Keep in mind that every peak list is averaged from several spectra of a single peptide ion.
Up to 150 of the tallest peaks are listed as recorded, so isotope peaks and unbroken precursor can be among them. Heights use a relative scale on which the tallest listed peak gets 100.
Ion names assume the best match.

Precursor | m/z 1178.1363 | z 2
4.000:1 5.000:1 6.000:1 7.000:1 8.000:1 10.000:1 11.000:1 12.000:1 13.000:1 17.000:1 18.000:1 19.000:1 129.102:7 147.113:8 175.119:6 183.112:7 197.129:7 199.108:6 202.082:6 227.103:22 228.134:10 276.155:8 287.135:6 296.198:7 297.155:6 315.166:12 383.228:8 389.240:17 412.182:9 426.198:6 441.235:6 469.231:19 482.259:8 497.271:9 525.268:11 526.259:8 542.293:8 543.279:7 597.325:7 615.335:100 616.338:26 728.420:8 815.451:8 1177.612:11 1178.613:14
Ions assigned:
  147.113 y1
  276.155 y2
  389.240 y3
  615.335 y5
  728.420 y6
  815.451 y7
  228.134 b3
  315.166 b4
  543.279 b6
  129.102 y1-H2O
  597.325 y5-H2O
  297.155 b4-H2O
  412.182 b5-H2O
  525.268 b6-H2O
  199.108 internal-PE-CO
  227.103 internal-PE
  287.135 internal-TGQ
  469.231 internal-PELE
  616.338 y5 13C
Putative IDs:
- AGVSN(+0.98)LLDILSAVTGQSIPELEK 0.90
Mods: deamidation on N5; Elemental formula: C103H175N25O37; Calculated mass: 2354.2581 Da; Backbone bonds with an ion: 9 of 22; Residues the ladder does not order: A1-V3, N5-L6, L7-Q16, P19-E20

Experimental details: Species of origin: Escherichia coli. For these spectra the fragmentation method was HCD.